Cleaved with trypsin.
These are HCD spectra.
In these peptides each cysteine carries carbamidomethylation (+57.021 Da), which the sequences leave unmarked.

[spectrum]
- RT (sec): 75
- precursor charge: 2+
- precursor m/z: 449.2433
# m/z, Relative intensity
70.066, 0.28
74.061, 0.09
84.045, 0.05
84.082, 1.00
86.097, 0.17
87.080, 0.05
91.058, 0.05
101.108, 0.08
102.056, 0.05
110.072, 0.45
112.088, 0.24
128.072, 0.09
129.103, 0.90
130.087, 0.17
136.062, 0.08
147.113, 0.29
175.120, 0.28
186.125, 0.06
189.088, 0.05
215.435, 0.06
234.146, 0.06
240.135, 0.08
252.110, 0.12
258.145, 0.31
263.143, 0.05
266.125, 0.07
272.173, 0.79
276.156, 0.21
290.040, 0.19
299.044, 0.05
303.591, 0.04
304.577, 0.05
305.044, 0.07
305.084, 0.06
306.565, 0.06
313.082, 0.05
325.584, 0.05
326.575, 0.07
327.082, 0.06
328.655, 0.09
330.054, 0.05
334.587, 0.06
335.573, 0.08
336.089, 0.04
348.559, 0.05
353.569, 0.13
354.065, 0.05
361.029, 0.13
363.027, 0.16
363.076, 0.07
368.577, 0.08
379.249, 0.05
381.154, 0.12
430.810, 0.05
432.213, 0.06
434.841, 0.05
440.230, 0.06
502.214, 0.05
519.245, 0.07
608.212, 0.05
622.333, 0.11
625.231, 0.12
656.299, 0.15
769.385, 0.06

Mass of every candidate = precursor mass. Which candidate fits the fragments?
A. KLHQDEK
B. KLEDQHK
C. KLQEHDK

Select A (KLHQDEK).

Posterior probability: 0.98
Fragment assignments: 84.082 = K-NH3 immonium, 129.103 = y1-H2O+, 110.072 = H immonium, 258.145 = y2-H2O+, 147.113 = y1+, 276.156 = y2+, 130.087 = y1-NH3+, 86.097 = L/I immonium, 656.299 = y5+, 381.154 = int(HQD), 622.333 = b5+, 328.655 = y5++, 101.108 = a1+, 519.245 = y4+, 769.385 = y6+, 379.249 = b3+, 102.056 = E immonium, 84.045 = E-H2O immonium, 502.214 = y4-NH3+